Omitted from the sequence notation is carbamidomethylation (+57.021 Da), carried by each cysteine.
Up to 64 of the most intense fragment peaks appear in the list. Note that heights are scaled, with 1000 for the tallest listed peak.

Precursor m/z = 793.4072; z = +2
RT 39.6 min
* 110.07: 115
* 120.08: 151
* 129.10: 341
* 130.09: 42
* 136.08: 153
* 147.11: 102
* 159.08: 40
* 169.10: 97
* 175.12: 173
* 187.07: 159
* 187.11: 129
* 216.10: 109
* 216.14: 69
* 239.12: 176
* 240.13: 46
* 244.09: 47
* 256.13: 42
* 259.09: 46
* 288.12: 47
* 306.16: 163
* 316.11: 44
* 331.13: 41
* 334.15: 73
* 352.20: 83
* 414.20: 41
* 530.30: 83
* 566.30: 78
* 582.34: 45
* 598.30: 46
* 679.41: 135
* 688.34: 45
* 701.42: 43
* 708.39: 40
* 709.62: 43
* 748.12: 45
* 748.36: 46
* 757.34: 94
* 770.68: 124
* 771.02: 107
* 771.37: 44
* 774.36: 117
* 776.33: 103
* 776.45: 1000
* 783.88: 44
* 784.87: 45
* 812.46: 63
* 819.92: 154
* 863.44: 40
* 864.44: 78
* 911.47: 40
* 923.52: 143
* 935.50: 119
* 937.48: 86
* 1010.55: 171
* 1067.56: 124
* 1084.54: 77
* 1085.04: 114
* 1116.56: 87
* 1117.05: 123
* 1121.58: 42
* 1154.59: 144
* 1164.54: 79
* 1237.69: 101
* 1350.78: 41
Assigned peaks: 776.45 y8, 175.12 y1, 1010.55 y10, 120.08 imm F, 1154.59 y12, 923.52 y9, 187.11 b2, 1067.56 y11, 216.10 int. ASG, 169.10 b2-H2O, 240.13 int. PAA, 582.34 y6, 256.13 b3-H2O, 414.20 b5-H2O
Putative IDs:
- SVSSASGSFPPPPAAAR (99%)
Modified residues: none | Chemical formula: C69H108N20O23 | Calculated monoisotopic mass: 1584.7896 Da | Explained intensity: 36% | Bonds covered: 8 of 16 | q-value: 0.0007 | Stretches of unproven order: S1-V2, S3-A5, P12-A16

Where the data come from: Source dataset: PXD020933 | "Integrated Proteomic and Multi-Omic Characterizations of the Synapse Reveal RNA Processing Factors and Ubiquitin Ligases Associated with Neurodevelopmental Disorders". Species in the dataset: Homo sapiens and Mus musculus. Sample details: strain: hiPSC-derived induced neurons; material: induced neurons; time: 3 weeks; extract: postsynaptic density fraction. The sample was digested using trypsin. Which instrument and fragmentation? Q Exactive and HCD.